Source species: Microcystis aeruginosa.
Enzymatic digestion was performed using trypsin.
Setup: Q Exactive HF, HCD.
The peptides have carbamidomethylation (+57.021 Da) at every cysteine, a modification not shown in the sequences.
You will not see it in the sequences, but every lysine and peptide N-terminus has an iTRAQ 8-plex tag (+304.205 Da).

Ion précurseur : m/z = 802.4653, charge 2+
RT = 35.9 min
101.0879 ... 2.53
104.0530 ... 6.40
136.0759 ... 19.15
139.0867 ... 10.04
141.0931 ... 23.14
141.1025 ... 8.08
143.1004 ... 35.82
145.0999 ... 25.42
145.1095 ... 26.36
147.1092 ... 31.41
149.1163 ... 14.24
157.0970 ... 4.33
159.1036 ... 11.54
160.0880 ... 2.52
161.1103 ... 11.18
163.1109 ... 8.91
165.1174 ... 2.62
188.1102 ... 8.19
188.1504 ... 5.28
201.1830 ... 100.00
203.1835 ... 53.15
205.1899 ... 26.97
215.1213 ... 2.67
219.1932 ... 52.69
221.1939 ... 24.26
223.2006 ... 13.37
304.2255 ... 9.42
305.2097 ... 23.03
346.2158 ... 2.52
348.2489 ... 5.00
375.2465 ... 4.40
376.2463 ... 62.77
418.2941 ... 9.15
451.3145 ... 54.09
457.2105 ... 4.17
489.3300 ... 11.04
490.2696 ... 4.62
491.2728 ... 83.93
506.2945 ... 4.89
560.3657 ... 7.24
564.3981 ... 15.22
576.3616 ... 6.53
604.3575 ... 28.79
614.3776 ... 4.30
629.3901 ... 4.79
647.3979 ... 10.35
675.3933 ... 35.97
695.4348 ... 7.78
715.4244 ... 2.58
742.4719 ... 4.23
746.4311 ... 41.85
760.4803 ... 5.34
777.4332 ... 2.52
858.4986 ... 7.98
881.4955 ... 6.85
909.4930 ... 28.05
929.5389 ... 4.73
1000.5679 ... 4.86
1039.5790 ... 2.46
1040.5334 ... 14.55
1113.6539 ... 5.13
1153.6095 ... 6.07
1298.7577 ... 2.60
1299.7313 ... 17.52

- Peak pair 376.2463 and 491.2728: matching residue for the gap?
  The match is aspartate (D): gap 115.0265, residue mass 115.0269.

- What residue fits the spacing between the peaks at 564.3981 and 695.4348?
  Gap: 131.0367 | Match: methionine (M) | Residue mass: 131.0405

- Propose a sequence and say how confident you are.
  1) ADLAAYMLK, 0.99

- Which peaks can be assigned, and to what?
  * 104.0530 = Imm-M
* 136.0759 = Imm-Y
* 305.2097 = cleaved tag
* 348.2489 = a1+
* 376.2463 = b1+
* 451.3145 = y1+
* 491.2728 = b2+
* 564.3981 = y2+
* 576.3616 = a3+
* 604.3575 = b3+
* 647.3979 = a4+
* 675.3933 = b4+
* 695.4348 = y3+
* 746.4311 = b5+
* 858.4986 = y4+
* 881.4955 = a6+
* 909.4930 = b6+
* 929.5389 = y5+
* 1000.5679 = y6+
* 1040.5334 = b7+
* 1113.6539 = y7+
* 1153.6095 = b8+